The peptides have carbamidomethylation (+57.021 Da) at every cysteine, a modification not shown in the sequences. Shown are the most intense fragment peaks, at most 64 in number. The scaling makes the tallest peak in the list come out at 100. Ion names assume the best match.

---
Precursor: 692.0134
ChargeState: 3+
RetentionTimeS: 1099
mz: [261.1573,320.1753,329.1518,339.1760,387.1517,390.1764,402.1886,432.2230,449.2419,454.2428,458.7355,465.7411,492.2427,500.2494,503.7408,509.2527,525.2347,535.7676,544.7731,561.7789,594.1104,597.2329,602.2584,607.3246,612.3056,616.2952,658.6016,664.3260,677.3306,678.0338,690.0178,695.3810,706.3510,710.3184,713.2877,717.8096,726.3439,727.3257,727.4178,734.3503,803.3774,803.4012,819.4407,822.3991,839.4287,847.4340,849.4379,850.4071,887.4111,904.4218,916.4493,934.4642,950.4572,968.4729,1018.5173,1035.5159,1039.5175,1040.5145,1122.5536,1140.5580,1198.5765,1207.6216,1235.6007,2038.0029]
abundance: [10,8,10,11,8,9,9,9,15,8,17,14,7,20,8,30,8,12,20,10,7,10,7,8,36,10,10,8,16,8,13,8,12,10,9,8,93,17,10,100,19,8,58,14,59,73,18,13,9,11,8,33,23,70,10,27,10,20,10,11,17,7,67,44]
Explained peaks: 261.1573 (y2) | 449.2419 (y4) | 612.3056 (y5) | 726.3439 (y6) | 839.4287 (y7) | 968.4729 (y8) | 1039.5175 (y9) | 1140.5580 (y10) | 677.3306 (b5) | 734.3503 (b6) | 847.4340 (b7) | 934.4642 (b8) | 1035.5159 (b9) | 1235.6007 (b11) | 822.3991 (y7-NH3) | 950.4572 (y8-H2O) | 1122.5536 (y10-H2O) | 561.7789 (y10-H2O 2+) | 916.4493 (b8-H2O) | 458.7355 (b8-H2O 2+) | 509.2527 (b9-H2O 2+) | 544.7731 (b10-H2O 2+) | 706.3510 (a6) | 819.4407 (a7) | 320.1753 (int. YR)
Putative IDs:
  LYRDEGISTAELNYTSNK (99%)
Elemental formula: C89H140N24O33
Precursor error: +8.1 ppm
Share of listed intensity explained: 65%
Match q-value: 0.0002
Source protein: Myosin-A (PBANKA_1355700, A0A509ATE8)
Location: 508-525
Neutral mass: 2073.018 Da
Stretches of unproven order: L1-E5, T15-S16, N17-K18

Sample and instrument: Digested with trypsin. MS instrument: timsTOF Pro.